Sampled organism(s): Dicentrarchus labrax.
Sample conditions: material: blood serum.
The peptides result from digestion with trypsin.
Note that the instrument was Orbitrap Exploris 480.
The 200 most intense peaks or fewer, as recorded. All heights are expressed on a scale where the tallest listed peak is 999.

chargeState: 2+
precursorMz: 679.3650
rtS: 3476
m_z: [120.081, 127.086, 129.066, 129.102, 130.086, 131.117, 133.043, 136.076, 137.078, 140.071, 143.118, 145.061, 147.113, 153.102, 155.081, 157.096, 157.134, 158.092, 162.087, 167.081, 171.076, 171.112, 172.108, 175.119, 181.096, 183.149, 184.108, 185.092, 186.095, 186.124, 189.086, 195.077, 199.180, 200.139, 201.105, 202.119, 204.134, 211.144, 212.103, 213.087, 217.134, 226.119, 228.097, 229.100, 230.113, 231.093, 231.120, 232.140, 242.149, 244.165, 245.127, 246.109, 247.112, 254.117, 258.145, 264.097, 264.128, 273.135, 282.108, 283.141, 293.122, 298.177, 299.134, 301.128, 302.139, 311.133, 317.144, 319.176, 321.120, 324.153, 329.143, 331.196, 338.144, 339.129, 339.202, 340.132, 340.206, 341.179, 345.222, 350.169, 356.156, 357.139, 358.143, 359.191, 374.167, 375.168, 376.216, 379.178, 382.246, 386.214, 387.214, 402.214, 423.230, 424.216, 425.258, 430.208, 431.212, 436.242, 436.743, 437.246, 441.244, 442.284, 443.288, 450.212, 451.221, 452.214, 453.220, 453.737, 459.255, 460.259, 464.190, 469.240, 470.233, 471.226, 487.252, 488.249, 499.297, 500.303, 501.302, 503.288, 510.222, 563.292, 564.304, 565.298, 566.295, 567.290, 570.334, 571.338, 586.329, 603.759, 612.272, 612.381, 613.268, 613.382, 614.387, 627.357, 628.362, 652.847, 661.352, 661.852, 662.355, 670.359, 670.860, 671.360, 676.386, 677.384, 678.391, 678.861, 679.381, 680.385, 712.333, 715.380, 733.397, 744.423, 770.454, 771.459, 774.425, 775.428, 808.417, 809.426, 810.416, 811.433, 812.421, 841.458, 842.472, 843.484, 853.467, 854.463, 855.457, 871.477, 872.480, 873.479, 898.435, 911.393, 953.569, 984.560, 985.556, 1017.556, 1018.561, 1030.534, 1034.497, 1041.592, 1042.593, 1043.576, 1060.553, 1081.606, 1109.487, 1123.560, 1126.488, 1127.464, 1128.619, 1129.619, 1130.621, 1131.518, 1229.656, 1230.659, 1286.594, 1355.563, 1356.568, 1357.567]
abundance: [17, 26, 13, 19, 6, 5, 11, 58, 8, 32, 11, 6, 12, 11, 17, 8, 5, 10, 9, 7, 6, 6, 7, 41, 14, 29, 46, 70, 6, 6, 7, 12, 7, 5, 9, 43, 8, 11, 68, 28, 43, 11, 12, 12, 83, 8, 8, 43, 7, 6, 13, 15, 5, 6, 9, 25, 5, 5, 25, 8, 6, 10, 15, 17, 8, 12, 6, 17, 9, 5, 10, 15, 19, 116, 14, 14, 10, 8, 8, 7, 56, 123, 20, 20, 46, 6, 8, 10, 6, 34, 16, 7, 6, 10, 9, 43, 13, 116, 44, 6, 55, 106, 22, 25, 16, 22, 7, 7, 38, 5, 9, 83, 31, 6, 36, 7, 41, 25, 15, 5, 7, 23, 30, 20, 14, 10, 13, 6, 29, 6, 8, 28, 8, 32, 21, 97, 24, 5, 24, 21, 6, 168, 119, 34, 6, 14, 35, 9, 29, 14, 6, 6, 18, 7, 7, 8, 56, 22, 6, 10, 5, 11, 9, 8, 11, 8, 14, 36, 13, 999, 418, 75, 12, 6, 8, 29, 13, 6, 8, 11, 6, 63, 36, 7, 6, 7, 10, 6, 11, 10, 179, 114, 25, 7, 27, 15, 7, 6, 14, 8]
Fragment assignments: 120.081 is immonium F, 143.118 is int(GL-CO), 145.061 is int(SG), 158.092 is y1-NH3+, 171.076 is int(TS-H2O), 171.112 is int(GL), 175.119 is y1+, 183.149 is int(LP-CO), 189.086 is int(TS), 202.119 is a2+, 211.144 is int(LP), 212.103 is b2-H2O+, 213.087 is b2-NH3+, 217.134 is int(PF-CO), 226.119 is int(QP), 228.097 is int(TSG-H2O), 230.113 is b2+, 232.140 is y2+, 245.127 is int(PF), 246.109 is int(TSG), 247.112 is int(TSG) 13C, 258.145 is int(SGL), 283.141 is int(GQP), 299.134 is b3-H2O+, 317.144 is b3+, 339.202 is int(QPI), 345.222 is y3+, 356.156 is b4-H2O+, 357.139 is b4-NH3+, 358.143 is b4-NH3+ 13C, 359.191 is int(TSGL), 374.167 is b4+, 375.168 is b4+ 13C, 430.208 is int(PFGQ), 431.212 is int(PFGQ) 13C, 436.242 is y8++, 436.743 is y8++ 13C, 437.246 is y8++ 13C2, 459.255 is a5+, 460.259 is a5+ 13C, 469.240 is b5-H2O+, 487.252 is b5+, 570.334 is y5+, 571.338 is y5+ 13C, 627.357 is y6+, 628.362 is y6+ 13C, 670.359 is prec-H2O++, 670.860 is prec-H2O++ 13C, 671.360 is prec-H2O++ 13C2, 774.425 is y7+, 775.428 is y7+ 13C, 871.477 is y8+, 872.480 is y8+ 13C, 873.479 is y8+ 13C2, 898.435 is b9-H2O+, 984.560 is y9+, 985.556 is y9+ 13C, 1041.592 is y10+, 1042.593 is y10+ 13C, 1128.619 is y11+, 1129.619 is y11+ 13C, 1130.621 is y11+ 13C2, 1229.656 is y12+, 1230.659 is y12+ 13C
First choice: QTSGLPFGQPIGR (almost certain)
Modifications: none | Mass error: +0.3 ppm | Share of listed intensity explained: 65% | Cleavages seen: 11 of 12 | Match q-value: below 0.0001 | Protein: Inter-alpha-trypsin inhibitor heavy chain 3b, tandem duplicate 1 (LOC127372346, A0A8P4KPX1) | Position in protein: 594-606 | Species: Dicentrarchus labrax | Neutral mass: 1356.715 Da | Residues the ladder does not order: Q9-P10